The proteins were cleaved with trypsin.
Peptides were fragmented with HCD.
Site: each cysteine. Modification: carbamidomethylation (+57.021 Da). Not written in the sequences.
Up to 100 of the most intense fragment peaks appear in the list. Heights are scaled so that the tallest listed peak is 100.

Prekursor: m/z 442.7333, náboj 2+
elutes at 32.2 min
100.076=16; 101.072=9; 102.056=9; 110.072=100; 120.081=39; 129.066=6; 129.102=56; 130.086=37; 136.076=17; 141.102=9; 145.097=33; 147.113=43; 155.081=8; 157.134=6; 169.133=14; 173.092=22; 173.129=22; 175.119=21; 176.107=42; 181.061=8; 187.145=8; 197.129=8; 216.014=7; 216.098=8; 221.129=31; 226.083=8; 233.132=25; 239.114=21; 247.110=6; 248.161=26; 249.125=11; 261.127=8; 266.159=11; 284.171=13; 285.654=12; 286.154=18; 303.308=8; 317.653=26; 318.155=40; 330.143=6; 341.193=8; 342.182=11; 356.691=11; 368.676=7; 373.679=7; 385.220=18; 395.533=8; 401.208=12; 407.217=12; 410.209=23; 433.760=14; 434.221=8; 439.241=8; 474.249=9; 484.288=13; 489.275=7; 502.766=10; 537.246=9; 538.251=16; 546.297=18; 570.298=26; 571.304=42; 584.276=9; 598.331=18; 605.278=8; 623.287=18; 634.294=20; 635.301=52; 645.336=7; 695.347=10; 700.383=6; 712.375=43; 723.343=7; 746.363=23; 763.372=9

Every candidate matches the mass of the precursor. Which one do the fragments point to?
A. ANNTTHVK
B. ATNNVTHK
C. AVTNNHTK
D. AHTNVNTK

Choose B, ATNNVTHK.

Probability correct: 99%
Peak annotations: imm H = 110.072 | y1-H2O = 129.102 | y1-NH3 = 130.086 | a2 = 145.097 | y1 = 147.113 | b2-H2O = 155.081 | b2 = 173.092 | y2 = 284.171 | int(TNN) = 330.143 | y6++ = 356.691 | y3 = 385.220 | y7++ = 407.217 | precursor-NH3++ = 434.221 | y4 = 484.288 | y5 = 598.331 | y6-NH3 = 695.347 | y6 = 712.375